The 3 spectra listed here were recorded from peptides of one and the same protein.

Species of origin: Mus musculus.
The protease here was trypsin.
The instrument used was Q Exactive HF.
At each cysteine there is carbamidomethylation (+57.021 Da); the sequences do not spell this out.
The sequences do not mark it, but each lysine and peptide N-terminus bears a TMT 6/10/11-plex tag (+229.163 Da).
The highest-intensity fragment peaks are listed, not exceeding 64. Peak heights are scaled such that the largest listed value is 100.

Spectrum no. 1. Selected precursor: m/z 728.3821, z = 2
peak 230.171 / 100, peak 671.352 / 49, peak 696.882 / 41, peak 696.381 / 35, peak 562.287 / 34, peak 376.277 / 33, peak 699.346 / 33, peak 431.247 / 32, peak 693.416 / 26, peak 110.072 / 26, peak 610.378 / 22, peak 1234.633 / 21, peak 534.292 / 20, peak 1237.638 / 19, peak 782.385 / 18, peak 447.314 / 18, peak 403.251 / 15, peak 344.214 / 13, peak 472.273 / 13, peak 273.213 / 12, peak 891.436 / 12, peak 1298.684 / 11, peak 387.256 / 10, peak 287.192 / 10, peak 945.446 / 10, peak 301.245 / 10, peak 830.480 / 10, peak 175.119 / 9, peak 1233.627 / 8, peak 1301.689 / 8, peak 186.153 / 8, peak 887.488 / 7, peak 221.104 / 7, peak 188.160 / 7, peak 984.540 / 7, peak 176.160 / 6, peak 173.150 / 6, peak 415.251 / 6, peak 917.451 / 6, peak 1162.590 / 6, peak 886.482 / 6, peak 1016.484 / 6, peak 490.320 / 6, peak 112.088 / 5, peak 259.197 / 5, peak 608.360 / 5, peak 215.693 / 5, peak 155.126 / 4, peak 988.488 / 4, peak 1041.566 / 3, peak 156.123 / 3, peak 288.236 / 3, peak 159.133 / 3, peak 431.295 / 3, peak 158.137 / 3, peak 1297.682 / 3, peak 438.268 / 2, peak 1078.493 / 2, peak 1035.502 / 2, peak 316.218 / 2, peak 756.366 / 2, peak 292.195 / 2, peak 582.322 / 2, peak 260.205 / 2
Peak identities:
376.277,y_1
447.314,y_2
610.378,y_3
287.192,b_1
344.214,b_2
431.247,b_3
562.287,b_4
699.346,b_5
693.416,y_4-CH4SO
782.385,b_6-CH4SO
945.446,b_7-CH4SO
1016.484,b_8-CH4SO
259.197,a_1
316.218,a_2
403.251,a_3
534.292,a_4
671.352,a_5
696.381,parent-CH4SO²⁺
110.072,immonium H
230.171,whole tag
696.882,parent-CH4SO²⁺+i
Potential peptides: {"GGSMHM(ox)YAK": 0.99}

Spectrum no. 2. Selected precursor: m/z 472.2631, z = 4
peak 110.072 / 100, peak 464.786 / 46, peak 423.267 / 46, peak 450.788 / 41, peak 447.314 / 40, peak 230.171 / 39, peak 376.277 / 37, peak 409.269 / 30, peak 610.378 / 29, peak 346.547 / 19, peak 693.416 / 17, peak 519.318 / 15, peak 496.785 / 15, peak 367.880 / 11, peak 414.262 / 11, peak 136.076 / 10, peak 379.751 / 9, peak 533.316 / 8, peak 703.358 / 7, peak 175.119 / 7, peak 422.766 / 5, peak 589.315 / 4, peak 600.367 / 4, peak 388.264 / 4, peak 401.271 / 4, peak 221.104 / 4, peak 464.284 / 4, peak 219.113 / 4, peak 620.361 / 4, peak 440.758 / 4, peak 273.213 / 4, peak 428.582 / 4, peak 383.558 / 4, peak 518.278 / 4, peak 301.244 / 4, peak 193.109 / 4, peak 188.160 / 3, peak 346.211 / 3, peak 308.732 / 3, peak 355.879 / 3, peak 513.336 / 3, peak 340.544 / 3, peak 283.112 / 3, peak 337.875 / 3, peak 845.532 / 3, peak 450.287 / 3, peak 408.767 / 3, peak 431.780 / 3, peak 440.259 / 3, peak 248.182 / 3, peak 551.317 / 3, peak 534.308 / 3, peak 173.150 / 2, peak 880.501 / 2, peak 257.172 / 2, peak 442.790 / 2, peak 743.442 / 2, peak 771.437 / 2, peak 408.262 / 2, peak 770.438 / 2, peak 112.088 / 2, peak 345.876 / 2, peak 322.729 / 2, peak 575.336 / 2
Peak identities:
376.277,y_1
447.314,y_2
610.378,y_3
322.729,b_2²⁺
379.751,b_4²⁺
845.532,b_5
423.267,b_5²⁺
496.785,b_6²⁺
693.416,y_4-CH4SO
414.262,b_5-H2O²⁺
110.072,immonium H
136.076,immonium Y
230.171,whole tag
Potential peptides: {"GKGGSM(ox)HM(ox)YAK": 0.99}

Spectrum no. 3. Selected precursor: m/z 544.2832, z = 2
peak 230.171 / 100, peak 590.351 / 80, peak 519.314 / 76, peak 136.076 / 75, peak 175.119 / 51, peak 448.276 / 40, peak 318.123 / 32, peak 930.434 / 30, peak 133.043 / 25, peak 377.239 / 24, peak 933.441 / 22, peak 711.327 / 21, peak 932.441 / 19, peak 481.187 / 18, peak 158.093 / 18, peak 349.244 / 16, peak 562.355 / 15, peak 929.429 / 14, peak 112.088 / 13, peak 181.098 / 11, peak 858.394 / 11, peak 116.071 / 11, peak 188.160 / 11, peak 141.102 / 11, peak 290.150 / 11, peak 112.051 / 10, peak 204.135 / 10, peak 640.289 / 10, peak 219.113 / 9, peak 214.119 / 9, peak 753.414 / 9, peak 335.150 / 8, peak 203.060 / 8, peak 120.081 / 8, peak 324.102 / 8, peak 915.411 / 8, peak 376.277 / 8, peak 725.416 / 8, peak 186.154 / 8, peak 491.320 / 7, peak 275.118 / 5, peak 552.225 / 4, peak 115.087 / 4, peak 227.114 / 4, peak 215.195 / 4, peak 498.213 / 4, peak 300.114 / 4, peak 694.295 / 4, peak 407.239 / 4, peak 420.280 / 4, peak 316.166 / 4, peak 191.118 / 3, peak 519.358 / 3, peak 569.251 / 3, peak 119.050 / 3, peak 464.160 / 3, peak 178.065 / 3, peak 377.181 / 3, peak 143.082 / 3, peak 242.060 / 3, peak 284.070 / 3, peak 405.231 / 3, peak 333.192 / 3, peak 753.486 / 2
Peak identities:
175.119,y_1
335.150,y_2
498.213,y_3
569.251,y_4
640.289,y_5
711.327,y_6
377.239,b_1
448.276,b_2
519.314,b_3
590.351,b_4
753.414,b_5
158.093,y_1-NH3
318.123,y_2-NH3
481.187,y_3-NH3
552.225,y_4-NH3
694.295,y_6-NH3
349.244,a_1
420.280,a_2
491.320,a_3
562.355,a_4
725.416,a_5
115.087,AA-CO internal
143.082,AA internal
214.119,AAA internal
324.102,YC internal
377.181,AAAY internal
112.088,immonium R-NH3
120.081,immonium F
133.043,immonium C(cam)
136.076,immonium Y
230.171,whole tag
Potential peptides: {"FAAAYCR": 0.99}

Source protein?
Pyruvate dehydrogenase E1 component subunit alpha, somatic form, mitochondrial (Pdha1, P35486).

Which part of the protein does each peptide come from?
GKGGSMHMYAK (148-158), GGSMHMYAK (150-158), FAAAYCR (268-274).

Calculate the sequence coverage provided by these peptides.
The protein has 390 residues and they cover 18 of them (5%).